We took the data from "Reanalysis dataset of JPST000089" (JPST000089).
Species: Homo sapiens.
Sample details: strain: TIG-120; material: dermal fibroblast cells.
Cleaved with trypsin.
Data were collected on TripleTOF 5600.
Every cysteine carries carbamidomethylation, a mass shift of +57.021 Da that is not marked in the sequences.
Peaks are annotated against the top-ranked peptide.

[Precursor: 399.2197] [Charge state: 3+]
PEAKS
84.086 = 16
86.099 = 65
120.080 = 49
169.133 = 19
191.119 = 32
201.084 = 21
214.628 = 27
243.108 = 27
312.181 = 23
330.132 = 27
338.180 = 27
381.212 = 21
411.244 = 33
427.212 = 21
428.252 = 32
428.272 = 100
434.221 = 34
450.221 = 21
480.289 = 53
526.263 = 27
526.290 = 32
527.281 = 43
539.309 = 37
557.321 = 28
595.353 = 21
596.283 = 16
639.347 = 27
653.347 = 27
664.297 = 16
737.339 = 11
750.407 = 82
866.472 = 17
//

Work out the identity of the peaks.
* 428.252 = y4
* 214.628 = y4^2
* 557.321 = y5 +E
* 243.108 = b2 +NQ
* 330.132 = b3 +S
* 526.263 = b5 +PV
* 639.347 = b6 +L
* 411.244 = y4-NH3
* 539.309 = y5-H2O
* 653.347 = y6-NH3
* 750.407 = b7-H2O
* 86.099 = immonium L/I

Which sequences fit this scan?
NQSPVLEPVGR 99%